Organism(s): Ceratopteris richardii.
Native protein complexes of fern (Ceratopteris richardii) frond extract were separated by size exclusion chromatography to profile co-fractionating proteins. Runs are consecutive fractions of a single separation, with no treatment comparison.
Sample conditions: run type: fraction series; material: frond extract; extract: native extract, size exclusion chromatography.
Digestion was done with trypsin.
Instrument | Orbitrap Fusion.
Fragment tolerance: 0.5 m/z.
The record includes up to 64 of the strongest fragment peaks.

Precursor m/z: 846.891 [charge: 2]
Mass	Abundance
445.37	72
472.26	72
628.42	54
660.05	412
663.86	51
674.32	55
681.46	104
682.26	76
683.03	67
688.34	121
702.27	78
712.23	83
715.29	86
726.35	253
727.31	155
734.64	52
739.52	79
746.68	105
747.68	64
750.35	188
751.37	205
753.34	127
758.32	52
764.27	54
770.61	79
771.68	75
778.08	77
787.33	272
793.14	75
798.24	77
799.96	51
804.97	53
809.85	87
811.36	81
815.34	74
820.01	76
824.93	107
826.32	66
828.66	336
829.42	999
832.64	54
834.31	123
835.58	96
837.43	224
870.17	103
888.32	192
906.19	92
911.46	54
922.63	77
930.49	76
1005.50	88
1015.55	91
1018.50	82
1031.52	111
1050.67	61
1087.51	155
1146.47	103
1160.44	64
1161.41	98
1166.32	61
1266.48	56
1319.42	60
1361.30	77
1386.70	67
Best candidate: VTMSNEDEVNEALNK (high)
Modified residues: none; Elemental formula: C68H113N19O29S; Theoretical neutral mass: 1691.7672 Da; Matched intensity: 17%; Backbone bonds with an ion: 8 of 14; Species: Ceratopteris richardii; Precursor neutral mass: 1691.767 Da
Ions assigned: 445.37 is y4+ | 681.46 is y12++ | 688.34 is y6+ | 746.68 is y13++ | 787.33 is y7+ | 888.32 is b8-H2O+ | 906.19 is b8+ | 1005.50 is b9+ | 1031.52 is y9+ | 1160.44 is y10+ | 1319.42 is b12+